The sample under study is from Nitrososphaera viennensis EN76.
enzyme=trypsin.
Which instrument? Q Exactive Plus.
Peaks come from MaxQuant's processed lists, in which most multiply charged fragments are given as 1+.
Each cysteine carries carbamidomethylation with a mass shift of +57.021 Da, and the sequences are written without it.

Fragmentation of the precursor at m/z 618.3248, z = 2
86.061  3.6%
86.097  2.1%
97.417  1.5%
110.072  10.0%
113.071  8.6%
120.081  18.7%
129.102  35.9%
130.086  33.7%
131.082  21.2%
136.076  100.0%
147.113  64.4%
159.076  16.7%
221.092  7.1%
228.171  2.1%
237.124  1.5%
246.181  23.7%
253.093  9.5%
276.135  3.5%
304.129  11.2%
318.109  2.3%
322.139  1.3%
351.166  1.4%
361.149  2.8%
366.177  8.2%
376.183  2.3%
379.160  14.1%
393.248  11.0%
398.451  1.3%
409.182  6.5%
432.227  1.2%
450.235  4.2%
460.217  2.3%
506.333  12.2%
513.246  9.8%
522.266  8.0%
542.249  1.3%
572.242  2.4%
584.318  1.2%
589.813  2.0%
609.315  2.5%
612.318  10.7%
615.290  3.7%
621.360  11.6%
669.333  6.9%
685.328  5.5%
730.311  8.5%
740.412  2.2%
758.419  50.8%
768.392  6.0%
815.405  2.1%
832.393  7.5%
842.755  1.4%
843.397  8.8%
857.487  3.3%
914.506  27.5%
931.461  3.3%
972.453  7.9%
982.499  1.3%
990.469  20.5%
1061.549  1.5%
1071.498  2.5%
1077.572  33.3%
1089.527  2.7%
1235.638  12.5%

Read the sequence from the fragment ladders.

Taking the precursor at m/z 618.3248 with its charge of 2+, we get a neutral mass of 1234.635 Da.

We read the y series from the C-terminus, starting from water plus a proton (19.018):
y1 147.113: +128.095 = K
y2 246.181: +99.068 = V
y3 393.248: +147.067 = F
y4 506.333: +113.085 = L/I
y5 621.360: +115.027 = D
y6 758.419: +137.059 = H
y7 857.487: +99.068 = V
y8 914.506: +57.019 = G
y9 1077.572: +163.066 = Y
What remains between the final y ion and the whole peptide (MH+)? 158.07 = a gap consistent with A + S, or G + T

The b ladder begins at 1.007 (a proton) and is read from the N-terminus:
b2 159.076: +158.069 = a gap consistent with A + S, or G + T
b3 322.139: +163.063 = Y
b4 379.160: +57.021 = G
b6 615.290: +236.130 = a gap consistent with H + V
b7 730.311: +115.021 = D
b8 843.397: +113.086 = L/I
b9 990.469: +147.072 = F
b10 1089.527: +99.058 = V
Remaining mass between the last b ion and MH+ - H2O: 128.10 = K

The steps fix [gap 158.069]YGVHDLFVK, where a mass stands for residues that they leave open. Leu and Ile weigh the same, so both are written L.

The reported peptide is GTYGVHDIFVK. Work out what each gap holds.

158.069 Da is GT, whose residues add up to 158.069.
The peptide's calculated mass is 1234.635 Da.

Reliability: confident
Assigned peaks: 86.10 immonium L/I; 110.07 immonium H; 120.08 immonium F; 129.10 y1-H2O; 130.09 y1-NH3; 131.08 a2; 136.08 immonium Y; 147.11 y1; 159.08 b2; 221.09 YG internal; 228.17 y2-H2O; 246.18 y2; 253.09 HD internal; 304.13 b3-H2O; 322.14 b3; 351.17 a4; 361.15 b4-H2O; 366.18 HDI internal; 379.16 b4; 393.25 y3; 409.18 GVHD internal; 460.22 b5-H2O; 506.33 y4; 513.25 HDIF internal; 589.81 y10++; 609.32 precursor-H2O++; 615.29 b6; 621.36 y5; 730.31 b7; 740.41 y6-H2O; 758.42 y6; 815.41 a8; 843.40 b8; 857.49 y7; 914.51 y8; 972.45 b9-H2O; 990.47 b9; 1077.57 y9; 1089.53 b10; 1235.64 precursor